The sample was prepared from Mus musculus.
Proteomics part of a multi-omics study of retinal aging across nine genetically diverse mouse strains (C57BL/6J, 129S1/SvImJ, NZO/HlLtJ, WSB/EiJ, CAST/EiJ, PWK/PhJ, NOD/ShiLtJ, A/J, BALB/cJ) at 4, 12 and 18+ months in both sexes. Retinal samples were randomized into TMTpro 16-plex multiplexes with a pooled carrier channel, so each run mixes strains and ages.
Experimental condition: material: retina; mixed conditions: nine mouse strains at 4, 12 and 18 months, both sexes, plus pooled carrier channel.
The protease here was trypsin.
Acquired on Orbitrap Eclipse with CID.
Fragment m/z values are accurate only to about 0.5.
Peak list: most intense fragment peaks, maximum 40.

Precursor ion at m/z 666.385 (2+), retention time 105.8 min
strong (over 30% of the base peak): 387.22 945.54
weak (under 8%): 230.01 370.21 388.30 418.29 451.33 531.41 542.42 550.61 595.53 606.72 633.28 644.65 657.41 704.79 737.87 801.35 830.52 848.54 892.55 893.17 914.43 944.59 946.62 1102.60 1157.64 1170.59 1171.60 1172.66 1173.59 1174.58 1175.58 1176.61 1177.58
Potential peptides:
#1 [TMTpro]-LILWDPDR - 0.99
Elemental formula: C56[13C]7H99N13[15N]2O16
Calculated monoisotopic mass: 1330.7570 Da
Matched intensity: 80%
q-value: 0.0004
Protein's organism: Mus musculus
Neutral mass: 1330.755 Da
Residues the ladder does not order: P6-D7
Identified fragments: 370.21 -> y3-NH3+ | 387.22 -> y3+ | 388.30 -> y3+ 13C | 418.29 -> b1+ | 531.41 -> b2+ | 644.65 -> b3+ | 657.41 -> precursor-H2O++ | 801.35 -> y6+ | 830.52 -> b4+ | 914.43 -> y7+ | 945.54 -> b5+ | 946.62 -> b5+ 13C | 1157.64 -> b7+